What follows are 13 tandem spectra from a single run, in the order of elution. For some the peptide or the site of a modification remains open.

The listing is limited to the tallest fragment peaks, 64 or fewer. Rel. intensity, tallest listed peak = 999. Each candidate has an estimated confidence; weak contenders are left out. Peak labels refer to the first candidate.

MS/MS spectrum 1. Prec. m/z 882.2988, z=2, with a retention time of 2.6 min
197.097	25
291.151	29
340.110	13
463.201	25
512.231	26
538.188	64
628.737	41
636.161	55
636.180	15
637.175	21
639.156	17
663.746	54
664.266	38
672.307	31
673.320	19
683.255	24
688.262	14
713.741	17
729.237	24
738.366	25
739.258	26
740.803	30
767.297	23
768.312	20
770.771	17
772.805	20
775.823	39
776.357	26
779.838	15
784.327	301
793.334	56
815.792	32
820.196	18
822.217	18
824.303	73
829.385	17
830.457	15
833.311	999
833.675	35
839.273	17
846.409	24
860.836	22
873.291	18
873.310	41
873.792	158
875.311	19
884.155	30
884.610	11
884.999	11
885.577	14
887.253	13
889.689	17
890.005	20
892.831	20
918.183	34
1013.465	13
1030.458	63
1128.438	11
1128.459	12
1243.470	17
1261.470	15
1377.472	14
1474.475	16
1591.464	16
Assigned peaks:
846.409,y6
1128.438,y8 +S[Phospho]D
1243.470,y9 +D
636.161,b5
918.183,b7 +S[Phospho]D
1474.475,b11
672.307,y5-H2O
829.385,y6-NH3
1030.458,y8-H3PO4
663.746,y10-H2O²⁺
538.188,b5-H3PO4
820.196,b7-H3PO4
1261.470,b10-H3PO4
833.311,precursor-H3PO4²⁺
873.291,precursor-H2O²⁺
873.792,precursor-NH3²⁺
Suggested sequence: HS[Phospho]DTDS[Phospho]DRREDDR (45%); or HSDT[Phospho]DS[Phospho]DRREDDR (40%)

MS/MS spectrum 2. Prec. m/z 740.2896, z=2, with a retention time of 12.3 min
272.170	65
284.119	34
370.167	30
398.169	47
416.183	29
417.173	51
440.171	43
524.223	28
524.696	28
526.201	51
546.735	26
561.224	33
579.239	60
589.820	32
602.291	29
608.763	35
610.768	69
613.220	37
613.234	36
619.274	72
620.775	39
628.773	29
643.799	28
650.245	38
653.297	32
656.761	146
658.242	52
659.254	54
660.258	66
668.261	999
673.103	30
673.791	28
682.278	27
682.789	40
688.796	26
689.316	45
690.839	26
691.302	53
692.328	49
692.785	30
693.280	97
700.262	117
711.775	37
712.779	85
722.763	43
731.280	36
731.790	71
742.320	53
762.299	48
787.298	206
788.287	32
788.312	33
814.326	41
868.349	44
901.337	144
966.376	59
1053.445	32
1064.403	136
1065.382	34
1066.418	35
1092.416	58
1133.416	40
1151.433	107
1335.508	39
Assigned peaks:
272.170,y2 +PR
526.201,y4 +SS[Phospho]
613.234,y5 +S
700.262,y6 +S
787.298,y7 +S
901.337,y8 +N
1064.403,y9 +Y
1151.433,y10 +S
1335.508,y12 +PS
668.261,y12²⁺
711.775,y13²⁺ +S
416.183,b5
579.239,b6 +Y
693.280,b7 +N
602.291,y6-H3PO4
689.316,y7-H3PO4
1053.445,y10-H3PO4
1133.416,y10-H2O
619.274,y12-H3PO4²⁺
659.254,y12-H2O²⁺
398.169,b5-H2O
561.224,b6-H2O
762.299,b8-H2O
691.302,precursor-H3PO4²⁺
731.280,precursor-H2O²⁺
Suggested sequence: GSPSSYNSSSSS[Phospho]PR (80%); or GSPSSYNSSSS[Phospho]SPR (15%)

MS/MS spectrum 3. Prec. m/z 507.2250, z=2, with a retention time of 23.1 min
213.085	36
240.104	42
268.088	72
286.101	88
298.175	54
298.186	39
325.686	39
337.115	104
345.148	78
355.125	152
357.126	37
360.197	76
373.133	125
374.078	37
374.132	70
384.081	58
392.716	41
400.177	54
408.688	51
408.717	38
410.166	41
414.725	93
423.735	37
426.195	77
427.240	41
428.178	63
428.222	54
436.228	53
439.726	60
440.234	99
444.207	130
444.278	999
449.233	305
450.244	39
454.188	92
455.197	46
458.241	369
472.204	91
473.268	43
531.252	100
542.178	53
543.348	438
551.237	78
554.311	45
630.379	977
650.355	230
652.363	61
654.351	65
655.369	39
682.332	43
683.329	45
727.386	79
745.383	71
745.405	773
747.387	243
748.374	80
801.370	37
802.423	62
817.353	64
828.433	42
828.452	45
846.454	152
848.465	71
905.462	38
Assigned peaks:
444.278,y4
543.348,y5 +V
630.379,y6 +S
745.405,y7 +D
846.454,y8 +T
423.735,y8²⁺
384.081,b3 +S[Phospho]TD
727.386,y7-H2O
828.452,y8-H2O
414.725,y8-H2O²⁺
286.101,b3-H3PO4
373.133,b4-H3PO4
472.204,b5-H3PO4
682.332,b7-H3PO4
458.241,precursor-H3PO4²⁺
298.175,internal PIS
Suggested sequence: S[Phospho]TDSVPISK (95%); or ST[Phospho]DSVPISK (5%)
PTMs: phosphorylation on S1 | Mass error: -12.2 ppm

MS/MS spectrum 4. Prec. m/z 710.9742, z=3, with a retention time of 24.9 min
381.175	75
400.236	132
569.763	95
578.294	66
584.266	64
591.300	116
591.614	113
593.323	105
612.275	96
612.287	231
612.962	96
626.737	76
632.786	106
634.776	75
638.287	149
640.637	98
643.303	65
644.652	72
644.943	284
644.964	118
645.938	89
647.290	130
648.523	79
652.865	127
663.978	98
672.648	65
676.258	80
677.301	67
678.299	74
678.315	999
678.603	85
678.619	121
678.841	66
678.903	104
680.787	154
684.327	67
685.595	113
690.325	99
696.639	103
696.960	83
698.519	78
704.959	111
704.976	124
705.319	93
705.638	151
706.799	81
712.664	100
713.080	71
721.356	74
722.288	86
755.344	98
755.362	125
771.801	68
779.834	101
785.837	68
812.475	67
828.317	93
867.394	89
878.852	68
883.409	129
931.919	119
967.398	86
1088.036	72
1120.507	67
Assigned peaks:
591.300,y5
690.325,y11²⁺
883.409,y14²⁺ +KEE
828.317,b13²⁺
878.852,b14²⁺ +T
1120.507,y9-NH3
678.315,precursor-H3PO4³⁺
704.976,precursor-H2O³⁺
Suggested sequence: T[Phospho]PSKEEIEKEC[Carbamidomethyl]EDTSLR (70%); or TPS[Phospho]KEEIEKEC[Carbamidomethyl]EDTSLR (20%)

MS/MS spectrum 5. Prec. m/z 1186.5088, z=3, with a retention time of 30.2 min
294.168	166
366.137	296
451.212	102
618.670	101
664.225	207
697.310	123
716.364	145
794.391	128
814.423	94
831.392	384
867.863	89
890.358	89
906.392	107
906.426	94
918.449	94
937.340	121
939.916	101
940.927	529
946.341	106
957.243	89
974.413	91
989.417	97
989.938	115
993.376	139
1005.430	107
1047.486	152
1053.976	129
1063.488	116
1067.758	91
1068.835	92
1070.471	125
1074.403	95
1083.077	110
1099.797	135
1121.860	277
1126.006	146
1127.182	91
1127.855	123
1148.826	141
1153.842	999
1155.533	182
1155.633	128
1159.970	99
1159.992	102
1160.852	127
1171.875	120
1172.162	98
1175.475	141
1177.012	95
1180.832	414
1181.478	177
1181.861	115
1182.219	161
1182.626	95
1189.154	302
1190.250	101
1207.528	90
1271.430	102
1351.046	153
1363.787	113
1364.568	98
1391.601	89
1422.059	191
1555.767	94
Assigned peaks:
716.364,y6
831.392,y7 +D
1047.486,y9 +TD
1159.970,y20²⁺
1391.601,y24²⁺
294.168,b2 +RH
890.358,b7
989.417,b16²⁺
1153.842,precursor-H3PO4³⁺
1180.832,precursor-NH3³⁺
Suggested sequence: RHS[Phospho]SDINHLVTQGRES[Phospho]PEGSYTDDANQEVR (35%); or RHSS[Phospho]DINHLVTQGRES[Phospho]PEGSYTDDANQEVR (30%); or RHS[Phospho]SDINHLVT[Phospho]QGRESPEGSYTDDANQEVR (10%); or RHSS[Phospho]DINHLVT[Phospho]QGRESPEGSYTDDANQEVR (5%)

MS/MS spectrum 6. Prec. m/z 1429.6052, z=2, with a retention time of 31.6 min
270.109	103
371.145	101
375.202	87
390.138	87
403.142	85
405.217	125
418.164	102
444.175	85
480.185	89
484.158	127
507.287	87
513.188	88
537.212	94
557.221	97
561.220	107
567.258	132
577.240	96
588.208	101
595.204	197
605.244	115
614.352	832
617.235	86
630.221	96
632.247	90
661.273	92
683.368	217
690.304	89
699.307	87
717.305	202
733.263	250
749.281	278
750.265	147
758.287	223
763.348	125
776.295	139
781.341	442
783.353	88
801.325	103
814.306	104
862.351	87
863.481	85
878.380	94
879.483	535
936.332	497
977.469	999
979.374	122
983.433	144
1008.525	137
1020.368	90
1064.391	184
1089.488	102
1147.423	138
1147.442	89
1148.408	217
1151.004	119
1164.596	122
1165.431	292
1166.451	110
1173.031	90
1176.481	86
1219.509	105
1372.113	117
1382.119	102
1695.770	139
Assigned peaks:
614.352,y5
781.341,y6 +S[Phospho]
977.469,y8 +PV
1372.113,y26²⁺
561.220,b6
776.295,b8 +SQ
936.332,b9 +C[Carbamidomethyl]
1064.391,b10 +Q
1165.431,b11 +T
683.368,y6-H3PO4
763.348,y6-H2O
879.483,y8-H3PO4
1008.525,y9-H3PO4
1089.488,y9-NH3
758.287,b8-H2O
1147.423,b11-H2O
1148.408,b11-NH3
Suggested sequence: DAETGSSQC[Carbamidomethyl]QTPGSTASSEPVS[Phospho]PLQEK (90%)
PTMs: carbamidomethylation on C9 and phosphorylation on S22 | Mass error: -0.1 ppm

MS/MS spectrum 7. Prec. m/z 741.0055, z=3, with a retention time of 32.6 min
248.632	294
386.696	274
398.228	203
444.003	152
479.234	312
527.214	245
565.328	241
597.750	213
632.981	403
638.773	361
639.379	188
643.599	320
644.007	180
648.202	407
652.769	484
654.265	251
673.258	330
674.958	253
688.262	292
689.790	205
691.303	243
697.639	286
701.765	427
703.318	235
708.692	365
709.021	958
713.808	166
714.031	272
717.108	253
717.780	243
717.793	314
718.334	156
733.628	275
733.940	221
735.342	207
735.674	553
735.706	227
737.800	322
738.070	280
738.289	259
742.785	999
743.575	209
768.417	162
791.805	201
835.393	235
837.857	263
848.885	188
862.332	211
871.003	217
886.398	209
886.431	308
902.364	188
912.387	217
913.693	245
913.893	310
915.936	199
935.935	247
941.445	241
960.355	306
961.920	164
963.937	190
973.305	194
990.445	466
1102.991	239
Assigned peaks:
386.696,y7²⁺
527.214,y9²⁺ +NS[Phospho]
912.387,y18²⁺
961.920,y19²⁺ +V
639.379,b7
941.445,y20-H3PO4²⁺
Suggested sequence: LQGVGALGQAASDNS[Phospho]GPEDAKR (75%); or LQGVGALGQAAS[Phospho]DNSGPEDAKR (15%)

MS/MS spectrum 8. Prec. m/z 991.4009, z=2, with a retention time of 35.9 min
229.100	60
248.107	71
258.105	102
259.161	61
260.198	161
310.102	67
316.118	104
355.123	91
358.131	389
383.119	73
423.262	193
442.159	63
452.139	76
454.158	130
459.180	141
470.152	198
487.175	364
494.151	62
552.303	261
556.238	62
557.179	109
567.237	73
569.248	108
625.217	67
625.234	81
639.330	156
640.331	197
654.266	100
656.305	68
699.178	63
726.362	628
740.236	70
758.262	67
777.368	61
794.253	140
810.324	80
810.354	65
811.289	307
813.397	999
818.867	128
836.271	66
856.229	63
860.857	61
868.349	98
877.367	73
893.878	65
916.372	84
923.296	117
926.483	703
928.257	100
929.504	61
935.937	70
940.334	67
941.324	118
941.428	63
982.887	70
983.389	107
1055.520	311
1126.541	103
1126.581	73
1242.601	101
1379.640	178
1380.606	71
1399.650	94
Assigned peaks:
260.198,y2 +IK
423.262,y3 +Y
552.303,y4 +E
639.330,y5 +S
726.362,y6 +S
813.397,y7 +S
926.483,y8 +L
1055.520,y9 +E
1126.581,y10 +A
358.131,b3 +DNQ
487.175,b4 +E
856.229,b7 +SS[Phospho]D
868.349,y15-NH3²⁺
470.152,b4-NH3
557.179,b5-NH3
758.262,b7-H3PO4
459.180,a4
982.887,precursor-NH3²⁺
983.389,precursor-NH3²⁺+i
Suggested sequence: DNQESS[Phospho]DAELSSSEYIK (70%); or DNQES[Phospho]SDAELSSSEYIK (25%)

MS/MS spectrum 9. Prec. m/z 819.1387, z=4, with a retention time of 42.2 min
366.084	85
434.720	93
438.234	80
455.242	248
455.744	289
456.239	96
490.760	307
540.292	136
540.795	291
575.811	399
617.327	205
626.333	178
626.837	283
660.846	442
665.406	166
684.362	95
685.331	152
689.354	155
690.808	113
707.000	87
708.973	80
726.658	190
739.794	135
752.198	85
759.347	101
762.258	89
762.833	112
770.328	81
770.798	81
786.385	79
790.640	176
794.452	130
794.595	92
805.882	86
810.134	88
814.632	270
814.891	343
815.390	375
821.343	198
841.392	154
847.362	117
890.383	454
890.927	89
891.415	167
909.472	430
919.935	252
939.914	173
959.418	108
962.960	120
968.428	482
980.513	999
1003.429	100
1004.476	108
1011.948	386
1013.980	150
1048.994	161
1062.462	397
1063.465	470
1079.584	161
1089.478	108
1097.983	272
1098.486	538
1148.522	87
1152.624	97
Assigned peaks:
685.331,y6
739.794,y13²⁺
890.383,y16²⁺ +STL
939.914,y17²⁺ +V
968.428,y18²⁺ +G
1011.948,y19²⁺ +S
1062.462,y20²⁺ +T
1097.983,y21²⁺ +A
665.406,b6
794.452,b7 +E
909.472,b8 +D
455.242,b8²⁺
980.513,b9 +A
490.760,b9²⁺
1079.584,b10 +V
540.292,b10²⁺
575.811,b11²⁺ +A
626.333,b12²⁺ +T
690.808,y13-H3PO4²⁺
841.392,y16-H3PO4²⁺
890.927,y17-H3PO4²⁺
959.418,y18-H2O²⁺
962.960,y19-H3PO4²⁺
1003.429,y19-NH3²⁺
1048.994,y21-H3PO4²⁺
1089.478,y21-NH3²⁺
617.327,b12-H2O²⁺
660.846,b13-H2O²⁺
689.354,b14-H2O²⁺
814.632,precursor-H2O⁴⁺
814.891,precursor-NH3⁴⁺
455.744,b8²⁺+i
1098.486,y21²⁺+i
Suggested sequence: RPQAVIEDAVATSGVSTLS[Phospho]STVSHDSQSAHR (25%); or RPQAVIEDAVATSGVSTLSSTVS[Phospho]HDSQSAHR (25%); or RPQAVIEDAVATSGVSTLSS[Phospho]TVSHDSQSAHR (25%); or RPQAVIEDAVATSGVSTLSST[Phospho]VSHDSQSAHR (10%)

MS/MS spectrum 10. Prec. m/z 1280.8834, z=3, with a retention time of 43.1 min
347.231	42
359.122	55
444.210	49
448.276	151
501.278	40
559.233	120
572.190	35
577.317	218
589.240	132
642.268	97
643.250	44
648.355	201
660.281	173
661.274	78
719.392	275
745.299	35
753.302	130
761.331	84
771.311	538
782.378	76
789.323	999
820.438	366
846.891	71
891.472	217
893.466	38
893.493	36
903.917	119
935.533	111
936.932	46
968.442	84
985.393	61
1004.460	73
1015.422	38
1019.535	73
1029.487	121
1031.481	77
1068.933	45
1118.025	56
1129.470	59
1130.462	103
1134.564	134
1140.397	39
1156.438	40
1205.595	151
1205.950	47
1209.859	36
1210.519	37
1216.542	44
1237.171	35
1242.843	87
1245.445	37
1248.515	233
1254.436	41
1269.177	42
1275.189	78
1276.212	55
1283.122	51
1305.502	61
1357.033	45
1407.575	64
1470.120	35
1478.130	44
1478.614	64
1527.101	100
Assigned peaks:
501.278,y5
1029.487,y11
936.932,y19²⁺
1118.025,y23²⁺
589.240,b6
1068.933,b22²⁺
1275.189,precursor-NH3³⁺
Suggested sequence: DTGSEVPSGSGHGPC[Carbamidomethyl]T[Phospho]PPPAPANFEDVAPTGSGEPGATR (45%); or DTGSEVPS[Phospho]GSGHGPC[Carbamidomethyl]TPPPAPANFEDVAPTGSGEPGATR (5%); or DTGSEVPSGS[Phospho]GHGPC[Carbamidomethyl]TPPPAPANFEDVAPTGSGEPGATR (5%)

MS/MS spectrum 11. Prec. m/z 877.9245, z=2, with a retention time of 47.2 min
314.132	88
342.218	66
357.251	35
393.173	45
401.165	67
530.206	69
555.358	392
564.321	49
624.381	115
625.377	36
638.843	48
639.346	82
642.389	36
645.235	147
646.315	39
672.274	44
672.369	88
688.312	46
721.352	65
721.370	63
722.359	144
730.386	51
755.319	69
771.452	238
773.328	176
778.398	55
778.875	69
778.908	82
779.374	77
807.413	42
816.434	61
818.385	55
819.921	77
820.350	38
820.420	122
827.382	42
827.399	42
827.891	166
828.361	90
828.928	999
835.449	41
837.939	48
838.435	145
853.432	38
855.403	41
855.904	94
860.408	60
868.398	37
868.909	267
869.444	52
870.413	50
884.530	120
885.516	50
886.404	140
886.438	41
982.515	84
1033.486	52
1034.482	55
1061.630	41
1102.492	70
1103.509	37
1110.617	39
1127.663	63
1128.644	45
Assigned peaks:
555.358,y5
722.359,y6 +S[Phospho]
869.444,y7 +F
982.515,y8 +L
1110.617,y9 +K
721.352,y12²⁺ +SED
778.875,y13²⁺ +D
827.399,y14²⁺ +P
314.132,b3 +TPD
401.165,b4 +S
530.206,b5 +E
645.235,b6 +D
773.328,b7 +K
886.404,b8 +L
1033.486,b9 +F
342.218,y3-NH3
624.381,y6-H3PO4
771.452,y7-H3PO4
884.530,y8-H3PO4
1127.663,y10-H3PO4
564.321,y10-H3PO4²⁺
672.369,y12-H3PO4²⁺
778.398,y14-H3PO4²⁺
818.385,y14-H2O²⁺
755.319,b7-H2O
868.398,b8-H2O
1102.492,b10-H3PO4
828.928,precursor-H3PO4²⁺
868.909,precursor-H2O²⁺
779.374,y13²⁺+i
1034.482,b9+i
Suggested sequence: TPDSEDKLFS[Phospho]PVIAR (99%)
PTMs: phosphorylation on S10 | Mass error: +3.2 ppm

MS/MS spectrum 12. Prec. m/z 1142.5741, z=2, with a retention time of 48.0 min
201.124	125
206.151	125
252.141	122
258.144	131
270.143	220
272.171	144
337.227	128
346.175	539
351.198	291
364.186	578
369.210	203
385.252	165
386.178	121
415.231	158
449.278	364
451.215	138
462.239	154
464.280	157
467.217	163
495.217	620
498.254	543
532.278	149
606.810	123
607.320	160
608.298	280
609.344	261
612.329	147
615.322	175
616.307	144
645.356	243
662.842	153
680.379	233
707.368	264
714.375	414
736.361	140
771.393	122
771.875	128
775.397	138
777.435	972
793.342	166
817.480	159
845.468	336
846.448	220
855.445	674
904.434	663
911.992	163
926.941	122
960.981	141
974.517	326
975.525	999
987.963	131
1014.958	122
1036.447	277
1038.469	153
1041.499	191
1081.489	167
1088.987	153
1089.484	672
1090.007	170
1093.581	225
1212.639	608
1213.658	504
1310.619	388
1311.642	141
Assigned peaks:
272.171,y2 +PR
385.252,y3 +L
609.344,y5 +HS
680.379,y6 +A
777.435,y7 +P
975.525,y9 +PT
1310.619,y12 +PAS[Phospho]
904.434,y17²⁺
960.981,y18²⁺ +L
201.124,b2 +LS
364.186,b3 +Y
645.356,b6 +LPA
845.468,b8 +TV
974.517,b9 +E
1212.639,y12-H3PO4
771.393,y15-H3PO4²⁺
855.445,y17-H3PO4²⁺
911.992,y18-H3PO4²⁺
346.175,b3-H2O
817.480,a8
1093.581,precursor-H3PO4²⁺
270.143,internal PAT
369.210,internal PATV
498.254,internal PATVE
Suggested sequence: LSYLPATVEPAS[Phospho]PTPAHSLPR (98%)
PTMs: phosphorylation on S12 | Mass error: +1.6 ppm

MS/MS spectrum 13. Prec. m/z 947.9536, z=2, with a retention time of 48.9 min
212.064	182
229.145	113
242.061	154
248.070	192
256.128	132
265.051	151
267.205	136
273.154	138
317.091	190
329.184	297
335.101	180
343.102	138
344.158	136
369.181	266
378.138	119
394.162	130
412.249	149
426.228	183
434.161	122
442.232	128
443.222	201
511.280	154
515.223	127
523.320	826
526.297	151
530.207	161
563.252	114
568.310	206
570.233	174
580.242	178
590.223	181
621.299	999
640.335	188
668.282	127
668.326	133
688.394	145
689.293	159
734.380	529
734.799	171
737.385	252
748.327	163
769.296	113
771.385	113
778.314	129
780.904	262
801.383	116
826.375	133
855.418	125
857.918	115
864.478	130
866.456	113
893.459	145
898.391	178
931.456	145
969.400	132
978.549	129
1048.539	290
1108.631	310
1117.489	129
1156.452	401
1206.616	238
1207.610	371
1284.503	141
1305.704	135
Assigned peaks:
621.299,y5
734.380,y6 +L
1048.539,y9 +VSQ
1206.616,y11 +SA
737.385,y14²⁺ +PAV
780.904,y15²⁺ +S
248.070,b2 +SC[Carbamidomethyl]
335.101,b3 +S
590.223,b6 +SPA
689.293,b7 +V
523.320,y5-H3PO4
931.456,y8-H2O
1108.631,y11-H3PO4
688.394,y14-H3PO4²⁺
317.091,b3-H2O
256.128,internal SPA
329.184,internal SQL
Suggested sequence: SC[Carbamidomethyl]SSPAVSAVSQLPLS[Phospho]PK (90%)
PTMs: carbamidomethylation on C2 and phosphorylation on S16 | Mass error: +1.0 ppm

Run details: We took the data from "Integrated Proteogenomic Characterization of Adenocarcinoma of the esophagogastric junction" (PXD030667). Sample origin: Homo sapiens. Enzyme used for proteolysis: trypsin. Source instrument: autoflex.